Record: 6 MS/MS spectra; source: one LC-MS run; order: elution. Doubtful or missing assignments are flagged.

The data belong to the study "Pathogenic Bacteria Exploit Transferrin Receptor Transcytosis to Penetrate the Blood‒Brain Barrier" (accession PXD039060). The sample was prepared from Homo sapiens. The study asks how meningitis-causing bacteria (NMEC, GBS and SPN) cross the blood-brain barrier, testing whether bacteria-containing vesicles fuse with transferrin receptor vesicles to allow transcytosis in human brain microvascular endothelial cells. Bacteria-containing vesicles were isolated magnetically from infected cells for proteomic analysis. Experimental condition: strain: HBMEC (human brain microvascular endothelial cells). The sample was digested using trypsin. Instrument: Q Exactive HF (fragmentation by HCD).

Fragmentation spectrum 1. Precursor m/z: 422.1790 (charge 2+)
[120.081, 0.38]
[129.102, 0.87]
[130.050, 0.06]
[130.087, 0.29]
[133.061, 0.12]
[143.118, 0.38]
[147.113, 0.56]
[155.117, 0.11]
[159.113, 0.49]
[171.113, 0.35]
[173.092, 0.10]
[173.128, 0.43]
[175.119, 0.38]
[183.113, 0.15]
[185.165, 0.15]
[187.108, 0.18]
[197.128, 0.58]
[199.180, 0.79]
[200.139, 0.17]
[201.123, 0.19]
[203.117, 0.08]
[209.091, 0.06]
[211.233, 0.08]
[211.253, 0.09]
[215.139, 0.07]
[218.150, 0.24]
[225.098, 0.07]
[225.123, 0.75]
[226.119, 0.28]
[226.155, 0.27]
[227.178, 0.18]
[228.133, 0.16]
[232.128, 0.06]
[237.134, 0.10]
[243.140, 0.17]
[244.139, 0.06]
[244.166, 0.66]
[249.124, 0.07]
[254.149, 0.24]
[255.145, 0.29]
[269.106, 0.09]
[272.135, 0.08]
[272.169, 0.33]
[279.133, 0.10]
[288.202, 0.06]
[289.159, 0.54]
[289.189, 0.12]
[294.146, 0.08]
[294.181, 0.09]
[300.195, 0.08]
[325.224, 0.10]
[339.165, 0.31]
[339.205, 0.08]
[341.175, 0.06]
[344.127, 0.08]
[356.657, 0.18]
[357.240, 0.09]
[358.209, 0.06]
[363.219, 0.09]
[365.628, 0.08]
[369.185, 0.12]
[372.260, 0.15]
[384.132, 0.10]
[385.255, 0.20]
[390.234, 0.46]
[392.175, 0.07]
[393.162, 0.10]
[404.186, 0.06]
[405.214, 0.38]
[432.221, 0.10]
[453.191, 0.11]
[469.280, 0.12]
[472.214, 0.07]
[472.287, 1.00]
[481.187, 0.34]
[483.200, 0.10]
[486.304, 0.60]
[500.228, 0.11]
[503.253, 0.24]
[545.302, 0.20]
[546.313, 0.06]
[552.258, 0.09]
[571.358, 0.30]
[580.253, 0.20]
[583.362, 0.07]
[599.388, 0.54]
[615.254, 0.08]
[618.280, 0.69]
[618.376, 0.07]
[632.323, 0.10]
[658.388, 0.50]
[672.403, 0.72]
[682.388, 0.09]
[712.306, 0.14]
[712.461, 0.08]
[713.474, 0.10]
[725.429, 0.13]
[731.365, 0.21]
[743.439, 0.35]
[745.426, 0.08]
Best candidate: MPDMHVN (0.85); alternatively anything else (0.15)
Annotated peaks: 133.061 (y1) | 232.128 (y2) | 344.127 (b3) | 356.657 (y6²⁺) | 369.185 (y3) | 483.200 (y4-NH3) | 500.228 (y4) | 615.254 (y5) | 712.306 (y6)

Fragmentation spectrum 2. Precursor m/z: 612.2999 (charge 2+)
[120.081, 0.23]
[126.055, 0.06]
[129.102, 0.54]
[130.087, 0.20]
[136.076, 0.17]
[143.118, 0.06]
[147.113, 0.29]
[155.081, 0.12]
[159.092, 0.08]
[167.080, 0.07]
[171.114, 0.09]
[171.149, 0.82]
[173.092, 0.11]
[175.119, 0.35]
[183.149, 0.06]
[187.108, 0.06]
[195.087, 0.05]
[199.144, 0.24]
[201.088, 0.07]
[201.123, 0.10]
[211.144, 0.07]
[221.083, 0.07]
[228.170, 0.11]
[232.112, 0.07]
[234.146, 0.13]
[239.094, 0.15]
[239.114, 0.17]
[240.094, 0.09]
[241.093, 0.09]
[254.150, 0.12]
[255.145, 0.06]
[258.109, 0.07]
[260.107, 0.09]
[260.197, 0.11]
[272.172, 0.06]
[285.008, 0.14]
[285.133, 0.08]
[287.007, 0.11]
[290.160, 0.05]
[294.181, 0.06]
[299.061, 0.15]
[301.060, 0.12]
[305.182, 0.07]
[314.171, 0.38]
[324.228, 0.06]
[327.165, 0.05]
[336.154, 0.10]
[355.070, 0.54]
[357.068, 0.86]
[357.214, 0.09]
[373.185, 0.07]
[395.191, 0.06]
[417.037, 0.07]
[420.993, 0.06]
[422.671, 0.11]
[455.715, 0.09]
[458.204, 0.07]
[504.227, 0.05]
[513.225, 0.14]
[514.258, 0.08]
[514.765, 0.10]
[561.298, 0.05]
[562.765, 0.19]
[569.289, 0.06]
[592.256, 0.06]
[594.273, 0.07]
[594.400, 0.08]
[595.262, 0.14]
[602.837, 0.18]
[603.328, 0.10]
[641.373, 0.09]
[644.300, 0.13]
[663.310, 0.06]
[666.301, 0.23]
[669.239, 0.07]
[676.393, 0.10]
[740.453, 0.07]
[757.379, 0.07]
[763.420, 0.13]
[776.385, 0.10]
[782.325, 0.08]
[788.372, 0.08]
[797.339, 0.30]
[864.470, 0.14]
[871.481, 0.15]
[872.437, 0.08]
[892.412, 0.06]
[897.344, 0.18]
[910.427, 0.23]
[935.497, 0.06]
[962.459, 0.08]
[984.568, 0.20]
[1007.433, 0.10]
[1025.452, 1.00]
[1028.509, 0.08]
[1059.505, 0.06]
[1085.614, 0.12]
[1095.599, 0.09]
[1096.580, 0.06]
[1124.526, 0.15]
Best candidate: not identified

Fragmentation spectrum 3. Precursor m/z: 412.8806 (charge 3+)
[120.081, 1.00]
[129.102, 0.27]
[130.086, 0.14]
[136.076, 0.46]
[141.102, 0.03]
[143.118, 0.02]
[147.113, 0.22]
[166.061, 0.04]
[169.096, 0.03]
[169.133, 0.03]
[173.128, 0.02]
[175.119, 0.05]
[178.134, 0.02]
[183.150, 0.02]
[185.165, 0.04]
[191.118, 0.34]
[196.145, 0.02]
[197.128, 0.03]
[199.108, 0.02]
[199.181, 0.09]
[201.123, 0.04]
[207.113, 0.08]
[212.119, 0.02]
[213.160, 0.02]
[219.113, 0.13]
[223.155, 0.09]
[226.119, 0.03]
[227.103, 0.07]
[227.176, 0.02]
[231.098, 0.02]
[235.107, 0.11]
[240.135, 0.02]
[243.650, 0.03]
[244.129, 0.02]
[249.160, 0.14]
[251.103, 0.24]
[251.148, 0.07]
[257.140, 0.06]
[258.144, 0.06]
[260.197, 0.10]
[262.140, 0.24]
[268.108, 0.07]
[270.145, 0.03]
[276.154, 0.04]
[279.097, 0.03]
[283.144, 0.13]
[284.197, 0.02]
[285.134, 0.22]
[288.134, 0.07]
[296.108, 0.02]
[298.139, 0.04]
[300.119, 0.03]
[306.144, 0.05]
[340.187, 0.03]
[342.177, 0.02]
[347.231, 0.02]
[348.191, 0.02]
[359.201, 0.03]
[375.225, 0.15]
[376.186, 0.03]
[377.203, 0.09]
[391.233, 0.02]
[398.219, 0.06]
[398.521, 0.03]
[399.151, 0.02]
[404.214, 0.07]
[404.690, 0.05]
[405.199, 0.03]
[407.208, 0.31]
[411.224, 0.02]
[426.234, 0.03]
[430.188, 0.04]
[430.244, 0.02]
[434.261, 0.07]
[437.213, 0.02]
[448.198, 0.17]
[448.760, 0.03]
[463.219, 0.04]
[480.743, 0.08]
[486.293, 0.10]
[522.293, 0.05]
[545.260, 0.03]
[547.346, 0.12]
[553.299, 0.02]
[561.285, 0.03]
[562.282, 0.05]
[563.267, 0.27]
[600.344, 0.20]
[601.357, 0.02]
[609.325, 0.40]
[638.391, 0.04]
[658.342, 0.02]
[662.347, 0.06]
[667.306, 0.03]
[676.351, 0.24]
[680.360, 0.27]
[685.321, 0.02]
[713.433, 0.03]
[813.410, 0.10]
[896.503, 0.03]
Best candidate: LYFHIGETEK (0.99)
Annotated peaks: 120.081 (immonium F) | 129.102 (y1-H2O) | 130.086 (y1-NH3) | 136.076 (immonium Y) | 147.113 (y1) | 249.160 (a2) | 258.144 (y2-H2O) | 276.154 (y2) | 377.203 (y3) | 398.219 (internal FHI) | 407.208 (y7²⁺) | 437.213 (internal HIGE) | 448.198 (internal YFH) | 480.743 (y8²⁺) | 545.260 (y5-H2O) | 561.285 (b4) | 563.267 (y5) | 658.342 (y6-H2O) | 676.351 (y6) | 813.410 (y7)

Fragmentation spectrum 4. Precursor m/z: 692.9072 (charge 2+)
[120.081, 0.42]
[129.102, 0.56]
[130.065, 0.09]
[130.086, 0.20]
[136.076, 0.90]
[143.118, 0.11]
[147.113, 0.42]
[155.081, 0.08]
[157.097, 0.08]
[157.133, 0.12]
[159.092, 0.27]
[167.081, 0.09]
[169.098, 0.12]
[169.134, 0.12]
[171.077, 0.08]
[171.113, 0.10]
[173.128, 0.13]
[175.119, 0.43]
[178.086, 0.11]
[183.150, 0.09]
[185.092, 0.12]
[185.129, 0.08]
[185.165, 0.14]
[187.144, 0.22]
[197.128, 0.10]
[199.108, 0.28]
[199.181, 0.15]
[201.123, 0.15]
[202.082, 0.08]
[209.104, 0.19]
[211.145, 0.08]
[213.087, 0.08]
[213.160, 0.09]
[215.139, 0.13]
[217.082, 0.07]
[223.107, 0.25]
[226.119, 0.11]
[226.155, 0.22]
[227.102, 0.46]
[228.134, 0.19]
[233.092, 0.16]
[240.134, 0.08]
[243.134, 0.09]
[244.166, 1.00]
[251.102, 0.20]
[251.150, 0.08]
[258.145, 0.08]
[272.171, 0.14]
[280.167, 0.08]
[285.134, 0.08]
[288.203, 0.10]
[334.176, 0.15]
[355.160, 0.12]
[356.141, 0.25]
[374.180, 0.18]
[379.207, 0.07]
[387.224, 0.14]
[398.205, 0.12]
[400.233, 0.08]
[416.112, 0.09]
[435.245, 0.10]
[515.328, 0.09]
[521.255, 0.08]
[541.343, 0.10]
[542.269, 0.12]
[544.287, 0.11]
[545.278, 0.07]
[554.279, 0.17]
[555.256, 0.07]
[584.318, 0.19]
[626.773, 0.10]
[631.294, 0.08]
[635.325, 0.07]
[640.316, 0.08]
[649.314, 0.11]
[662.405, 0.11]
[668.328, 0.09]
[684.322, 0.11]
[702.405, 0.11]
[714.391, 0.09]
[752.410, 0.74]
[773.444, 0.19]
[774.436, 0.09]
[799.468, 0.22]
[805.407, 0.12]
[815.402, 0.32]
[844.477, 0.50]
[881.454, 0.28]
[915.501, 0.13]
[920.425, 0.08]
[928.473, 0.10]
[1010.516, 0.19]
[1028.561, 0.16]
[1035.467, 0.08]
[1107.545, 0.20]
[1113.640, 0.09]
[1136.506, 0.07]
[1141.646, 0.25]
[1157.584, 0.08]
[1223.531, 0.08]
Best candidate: [+28.0313]-KMFPGLAAPSLPK (0.55); alternatively K[+28.0313]MFPGLAAPSLPK (0.30); alternatively anything else (0.15)
These differ only in where the modification sits.
Annotated peaks for the leading candidate: 120.081 (immonium F) | 129.102 (y1-H2O) | 130.086 (y1-NH3) | 147.113 (y1) | 157.133 (b1) | 226.155 (y2-H2O) | 240.134 (internal AAP) | 244.166 (y2) | 387.224 (b7²⁺) | 435.245 (b3) | 541.343 (y5) | 702.405 (b6) | 773.444 (b7) | 844.477 (b8) | 1028.561 (b10) | 1141.646 (b11)

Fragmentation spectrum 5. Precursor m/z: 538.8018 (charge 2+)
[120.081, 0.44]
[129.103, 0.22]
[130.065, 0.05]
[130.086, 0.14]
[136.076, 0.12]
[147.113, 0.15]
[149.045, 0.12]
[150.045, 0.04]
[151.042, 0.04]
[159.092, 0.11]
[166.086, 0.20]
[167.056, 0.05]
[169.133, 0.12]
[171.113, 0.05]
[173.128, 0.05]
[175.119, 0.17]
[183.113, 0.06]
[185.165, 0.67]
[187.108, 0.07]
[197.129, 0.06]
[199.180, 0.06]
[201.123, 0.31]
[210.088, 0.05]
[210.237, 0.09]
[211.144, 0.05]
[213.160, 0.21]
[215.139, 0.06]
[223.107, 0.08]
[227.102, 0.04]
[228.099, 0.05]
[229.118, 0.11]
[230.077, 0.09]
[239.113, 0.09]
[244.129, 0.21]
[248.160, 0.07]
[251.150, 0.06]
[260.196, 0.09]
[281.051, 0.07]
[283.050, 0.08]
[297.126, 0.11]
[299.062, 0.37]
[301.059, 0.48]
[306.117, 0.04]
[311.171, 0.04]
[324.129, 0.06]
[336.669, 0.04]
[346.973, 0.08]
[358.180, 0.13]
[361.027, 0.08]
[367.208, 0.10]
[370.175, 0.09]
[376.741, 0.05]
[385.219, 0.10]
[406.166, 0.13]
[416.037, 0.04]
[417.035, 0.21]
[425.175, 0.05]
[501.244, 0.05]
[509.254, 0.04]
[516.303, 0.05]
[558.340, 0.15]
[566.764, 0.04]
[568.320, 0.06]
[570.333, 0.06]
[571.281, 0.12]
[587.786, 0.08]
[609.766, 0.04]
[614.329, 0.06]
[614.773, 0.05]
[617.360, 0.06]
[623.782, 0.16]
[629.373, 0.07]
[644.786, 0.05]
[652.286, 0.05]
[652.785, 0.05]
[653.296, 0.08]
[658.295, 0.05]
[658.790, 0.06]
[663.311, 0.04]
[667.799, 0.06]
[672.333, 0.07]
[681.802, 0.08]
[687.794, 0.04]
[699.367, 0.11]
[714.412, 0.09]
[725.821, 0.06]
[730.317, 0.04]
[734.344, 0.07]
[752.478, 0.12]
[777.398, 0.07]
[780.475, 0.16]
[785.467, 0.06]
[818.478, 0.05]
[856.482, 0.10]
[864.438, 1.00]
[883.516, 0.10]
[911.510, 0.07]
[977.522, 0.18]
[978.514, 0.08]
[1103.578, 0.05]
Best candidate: VLSNRPIMF (0.99)
Annotated peaks: 120.081 (immonium F) | 166.086 (y1) | 185.165 (a2) | 213.160 (b2) | 297.126 (y2) | 358.180 (internal SNR) | 570.333 (b5) | 752.478 (a7) | 777.398 (y6) | 780.475 (b7) | 864.438 (y7) | 883.516 (a8) | 911.510 (b8) | 977.522 (y8)

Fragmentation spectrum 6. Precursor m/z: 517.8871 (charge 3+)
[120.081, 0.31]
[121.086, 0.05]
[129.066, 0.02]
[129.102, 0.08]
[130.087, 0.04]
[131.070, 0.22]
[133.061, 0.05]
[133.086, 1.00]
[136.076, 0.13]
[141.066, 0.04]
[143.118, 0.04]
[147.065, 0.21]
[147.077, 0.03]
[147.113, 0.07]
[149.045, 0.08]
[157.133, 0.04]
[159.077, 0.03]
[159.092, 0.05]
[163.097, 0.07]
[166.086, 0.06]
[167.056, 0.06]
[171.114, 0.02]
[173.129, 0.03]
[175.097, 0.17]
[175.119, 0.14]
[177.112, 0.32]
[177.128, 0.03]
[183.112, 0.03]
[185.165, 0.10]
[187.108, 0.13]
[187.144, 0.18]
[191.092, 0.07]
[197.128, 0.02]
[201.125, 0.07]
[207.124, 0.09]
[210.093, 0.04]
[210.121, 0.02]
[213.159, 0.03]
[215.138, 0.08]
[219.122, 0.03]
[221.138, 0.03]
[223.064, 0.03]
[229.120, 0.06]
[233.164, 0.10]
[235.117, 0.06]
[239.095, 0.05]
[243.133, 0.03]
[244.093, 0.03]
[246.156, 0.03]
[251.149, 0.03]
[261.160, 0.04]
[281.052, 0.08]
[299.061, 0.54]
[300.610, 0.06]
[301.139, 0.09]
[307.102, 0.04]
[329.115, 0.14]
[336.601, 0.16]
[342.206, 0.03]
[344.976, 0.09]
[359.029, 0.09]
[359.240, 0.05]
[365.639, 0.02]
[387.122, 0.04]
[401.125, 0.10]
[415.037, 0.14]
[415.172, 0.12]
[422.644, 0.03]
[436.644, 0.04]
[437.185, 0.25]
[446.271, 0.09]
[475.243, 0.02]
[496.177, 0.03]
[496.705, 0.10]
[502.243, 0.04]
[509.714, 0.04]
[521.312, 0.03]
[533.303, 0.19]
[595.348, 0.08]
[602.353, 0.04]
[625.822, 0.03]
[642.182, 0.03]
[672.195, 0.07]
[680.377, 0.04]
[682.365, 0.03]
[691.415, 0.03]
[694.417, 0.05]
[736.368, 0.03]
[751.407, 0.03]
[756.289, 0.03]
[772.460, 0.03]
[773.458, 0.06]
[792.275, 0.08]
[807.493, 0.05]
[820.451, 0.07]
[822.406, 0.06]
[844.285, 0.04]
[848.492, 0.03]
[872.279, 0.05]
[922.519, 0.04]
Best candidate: SSMNVDEAFSSLAR + a calcium ion in place of two protons (+37.947 Da) (site open) (0.40); alternatively anything else (0.60)
Annotated peaks: 120.081 (immonium F) | 121.086 (immonium F iso1) | 147.077 (a2) | 175.119 (y1) | 246.156 (y2) | 359.240 (y3) | 446.271 (y4) | 533.303 (y5) | 672.195 (b6) | 680.377 (y6) | 751.407 (y7) | 844.285 (a8) | 872.279 (b8)